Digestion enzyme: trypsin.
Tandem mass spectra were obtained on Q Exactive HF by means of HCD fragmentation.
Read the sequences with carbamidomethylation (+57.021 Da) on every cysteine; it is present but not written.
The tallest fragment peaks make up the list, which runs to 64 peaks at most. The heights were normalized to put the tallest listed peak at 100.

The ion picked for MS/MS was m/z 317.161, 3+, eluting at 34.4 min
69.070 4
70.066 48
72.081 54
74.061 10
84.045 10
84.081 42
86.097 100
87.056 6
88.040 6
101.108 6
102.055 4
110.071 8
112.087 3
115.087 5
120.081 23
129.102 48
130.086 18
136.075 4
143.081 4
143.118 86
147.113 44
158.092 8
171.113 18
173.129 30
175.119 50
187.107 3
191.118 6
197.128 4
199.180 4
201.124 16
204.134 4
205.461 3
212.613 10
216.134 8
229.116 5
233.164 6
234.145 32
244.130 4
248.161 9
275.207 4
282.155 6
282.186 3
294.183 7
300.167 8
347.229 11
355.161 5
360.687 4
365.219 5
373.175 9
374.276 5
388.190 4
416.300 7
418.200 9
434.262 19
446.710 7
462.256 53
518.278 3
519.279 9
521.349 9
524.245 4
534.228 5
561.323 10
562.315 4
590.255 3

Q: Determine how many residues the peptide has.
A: 8 residues long.

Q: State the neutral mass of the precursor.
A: The calculation (m/z − 1.00728) × 3 returns 948.461 Da.

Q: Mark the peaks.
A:
| m/z | ion |
|---|---|
| 147.113 | y1 |
| 74.061 | y1++ |
| 294.183 | y2 |
| 365.219 | y3 |
| 244.130 | b2 |
| 373.175 | b3 |
| 129.102 | y1-H2O |
| 130.086 | y1-NH3 |
| 355.161 | b3-H2O |
| 101.108 | a1 |
| 216.134 | a2 |
| 70.066 | imm P |
| 84.045 | imm E-H2O |
| 84.081 | imm K-NH3 |
| 88.040 | imm D |
| 102.055 | imm E |
| 120.081 | imm F |

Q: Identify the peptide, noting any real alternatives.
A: KDEPDAFK (0.95)